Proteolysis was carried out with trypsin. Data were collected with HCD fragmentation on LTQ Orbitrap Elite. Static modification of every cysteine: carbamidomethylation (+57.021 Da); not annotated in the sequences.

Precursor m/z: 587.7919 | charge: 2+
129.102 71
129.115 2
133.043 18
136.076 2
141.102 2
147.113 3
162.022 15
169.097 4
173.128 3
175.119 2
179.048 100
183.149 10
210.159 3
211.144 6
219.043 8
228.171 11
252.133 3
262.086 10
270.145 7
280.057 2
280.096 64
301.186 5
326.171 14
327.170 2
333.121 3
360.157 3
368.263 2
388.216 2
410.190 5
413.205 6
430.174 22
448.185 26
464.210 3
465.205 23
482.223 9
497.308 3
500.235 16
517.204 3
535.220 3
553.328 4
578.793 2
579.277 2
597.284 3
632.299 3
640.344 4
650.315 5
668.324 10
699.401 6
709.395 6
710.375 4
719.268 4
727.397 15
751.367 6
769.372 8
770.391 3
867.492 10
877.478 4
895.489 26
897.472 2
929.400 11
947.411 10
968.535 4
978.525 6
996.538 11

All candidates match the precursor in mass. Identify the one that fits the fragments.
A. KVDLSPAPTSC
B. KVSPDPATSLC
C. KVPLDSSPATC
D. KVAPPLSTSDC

Answer: C

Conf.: 99%
Annotated peaks:
* 133.043 = C(cam) immonium
* 141.102 = int. PA-CO
* 169.097 = int. PA
* 179.048 = y1
* 210.159 = b2-H2O
* 211.144 = b2-NH3
* 228.171 = b2
* 252.133 = int. PAT-H2O
* 262.086 = y2-H2O
* 270.145 = int. PAT
* 280.096 = y2
* 326.171 = int. PLD
* 333.121 = y3-H2O
* 413.205 = int. PLDS
* 430.174 = y4-H2O
* 448.185 = y4
* 500.235 = int. PLDSS
* 517.204 = y5-H2O
* 535.220 = y5
* 553.328 = b5
* 578.793 = precursor-H2O^2
* 579.277 = precursor-NH3^2
* 597.284 = int. PLDSSP
* 699.401 = a7
* 709.395 = b7-H2O
* 710.375 = b7-NH3
* 719.268 = y7-H2O
* 727.397 = b7
* 867.492 = a9
* 877.478 = b9-H2O
* 895.489 = b9
* 929.400 = y9-H2O
* 947.411 = y9
* 968.535 = a10
* 978.525 = b10-H2O
* 996.538 = b10